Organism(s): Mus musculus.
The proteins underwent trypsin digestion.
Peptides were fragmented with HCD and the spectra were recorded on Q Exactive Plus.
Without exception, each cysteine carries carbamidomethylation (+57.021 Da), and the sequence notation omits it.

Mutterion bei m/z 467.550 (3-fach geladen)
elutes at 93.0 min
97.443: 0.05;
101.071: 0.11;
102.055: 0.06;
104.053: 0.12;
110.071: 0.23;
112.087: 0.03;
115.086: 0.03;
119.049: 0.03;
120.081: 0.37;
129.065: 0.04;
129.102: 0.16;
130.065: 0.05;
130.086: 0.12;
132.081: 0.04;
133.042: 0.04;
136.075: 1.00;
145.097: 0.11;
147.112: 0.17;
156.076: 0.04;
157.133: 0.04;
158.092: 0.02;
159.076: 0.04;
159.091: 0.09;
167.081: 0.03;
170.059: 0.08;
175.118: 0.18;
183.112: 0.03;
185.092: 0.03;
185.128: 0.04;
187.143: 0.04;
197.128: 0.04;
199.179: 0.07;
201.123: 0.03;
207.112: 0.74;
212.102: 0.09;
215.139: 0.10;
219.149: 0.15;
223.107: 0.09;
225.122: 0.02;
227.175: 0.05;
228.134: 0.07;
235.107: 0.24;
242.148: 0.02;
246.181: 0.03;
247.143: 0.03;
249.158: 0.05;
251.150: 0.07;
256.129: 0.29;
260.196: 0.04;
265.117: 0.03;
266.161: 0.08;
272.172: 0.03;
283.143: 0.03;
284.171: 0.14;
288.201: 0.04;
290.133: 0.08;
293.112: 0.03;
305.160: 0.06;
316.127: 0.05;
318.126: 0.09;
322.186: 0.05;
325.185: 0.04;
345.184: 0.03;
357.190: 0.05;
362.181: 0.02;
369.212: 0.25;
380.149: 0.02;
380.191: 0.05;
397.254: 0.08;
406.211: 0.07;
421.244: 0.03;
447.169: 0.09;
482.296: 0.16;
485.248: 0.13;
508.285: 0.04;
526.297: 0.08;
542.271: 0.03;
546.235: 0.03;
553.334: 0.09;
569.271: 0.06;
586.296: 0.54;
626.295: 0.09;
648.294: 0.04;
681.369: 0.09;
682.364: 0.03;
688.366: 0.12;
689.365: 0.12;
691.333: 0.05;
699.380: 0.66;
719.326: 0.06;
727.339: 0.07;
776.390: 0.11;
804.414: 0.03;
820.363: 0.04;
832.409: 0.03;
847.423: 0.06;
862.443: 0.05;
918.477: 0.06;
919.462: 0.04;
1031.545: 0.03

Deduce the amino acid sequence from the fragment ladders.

For precursor m/z 467.550 and charge 3+: neutral mass 1399.628 Da.

y series, read from the C-terminus, beginning at water plus a proton (19.018):
y1 147.112: +128.094 = K
y2 246.181: +99.069 = V
y3 406.211: +160.030 = C(+57.02)
y4 569.271: +163.060 = Y
y5 626.295: +57.024 = G
y6 727.339: +101.044 = T
Going from the last y ion to the whole peptide (MH+): 673.30 = a gap of unknown composition

b ladder (N-terminus first), start = proton (1.007):
b2 318.126: +317.119 = a gap that may be M + W (this step gives no order)
b3 447.169: +129.043 = E
b4 546.235: +99.066 = V

b 546.235 plus y 727.339 differs from the neutral mass plus two protons by 128.07 = Q

Sequence with mass gaps: {317.119}EVQTGYCVK.

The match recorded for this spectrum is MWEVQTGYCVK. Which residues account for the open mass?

Gap 317.119 -> MW (317.120)
The peptide's calculated mass is 1399.626 Da.

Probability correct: 0.99
Marked peaks:
101.07	imm Q
102.06	imm E
104.05	imm M
129.10	y1-H2O
130.09	y1-NH3
133.04	imm C(cam)
136.08	imm Y
147.11	y1
159.09	imm W
246.18	y2
290.13	a2
318.13	b2
406.21	y3
447.17	b3
546.24	b4
569.27	y4
626.30	y5
727.34	y6